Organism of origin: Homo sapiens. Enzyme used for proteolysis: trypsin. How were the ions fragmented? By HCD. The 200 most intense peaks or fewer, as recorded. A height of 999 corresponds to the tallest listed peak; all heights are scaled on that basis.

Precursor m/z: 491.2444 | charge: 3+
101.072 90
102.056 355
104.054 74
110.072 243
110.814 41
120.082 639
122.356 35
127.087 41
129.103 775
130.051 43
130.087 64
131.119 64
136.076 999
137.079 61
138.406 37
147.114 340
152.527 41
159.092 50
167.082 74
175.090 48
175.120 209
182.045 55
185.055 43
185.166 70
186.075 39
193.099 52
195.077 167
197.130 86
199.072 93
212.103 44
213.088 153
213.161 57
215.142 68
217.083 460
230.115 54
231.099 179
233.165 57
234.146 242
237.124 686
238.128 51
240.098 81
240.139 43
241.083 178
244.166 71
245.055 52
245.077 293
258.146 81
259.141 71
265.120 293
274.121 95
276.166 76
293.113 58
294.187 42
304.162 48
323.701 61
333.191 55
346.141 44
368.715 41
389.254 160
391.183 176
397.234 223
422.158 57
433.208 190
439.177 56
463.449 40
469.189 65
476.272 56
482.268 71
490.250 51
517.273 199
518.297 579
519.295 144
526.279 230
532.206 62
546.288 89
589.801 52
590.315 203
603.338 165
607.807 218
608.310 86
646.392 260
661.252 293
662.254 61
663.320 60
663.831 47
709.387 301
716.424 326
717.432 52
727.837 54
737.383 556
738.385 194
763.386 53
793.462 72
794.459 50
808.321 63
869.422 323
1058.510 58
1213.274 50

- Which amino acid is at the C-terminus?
  Arginine, written R.

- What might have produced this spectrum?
  QEYEEFKELTR 0.99

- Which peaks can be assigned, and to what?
  175.120 → y1
276.166 → y2
389.254 → y3
518.297 → y4
646.392 → y5
323.701 → y5(2+)
793.462 → y6
397.234 → y6(2+)
526.279 → y8(2+)
607.807 → y9(2+)
259.141 → y2-NH3
517.273 → y8-H2O(2+)
663.320 → y10-H2O(2+)
240.098 → b2-H2O
241.083 → b2-NH3
532.206 → b4-H2O
661.252 → b5-H2O
808.321 → b6-H2O
101.072 → a1
230.115 → a2
422.158 → int(EYE)
102.056 → imm E
120.082 → imm F
136.076 → imm Y
137.079 → imm Y 13C
519.295 → y4 13C
608.310 → y9(2+) 13C
662.254 → b5-H2O 13C
794.459 → y6 13C

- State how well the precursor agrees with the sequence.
  Error in ppm: +8.3 (calculated m/z 491.2403).

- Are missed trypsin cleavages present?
  Missed sites: 1, after K7.

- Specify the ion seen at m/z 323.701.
  Peak m/z 323.701 -> y5(2+): the last 5 residues (KELTR), charge 2+.

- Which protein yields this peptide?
  Kinesin-like protein KIF15 (KIF15, Q9NS87), residues 600 to 610.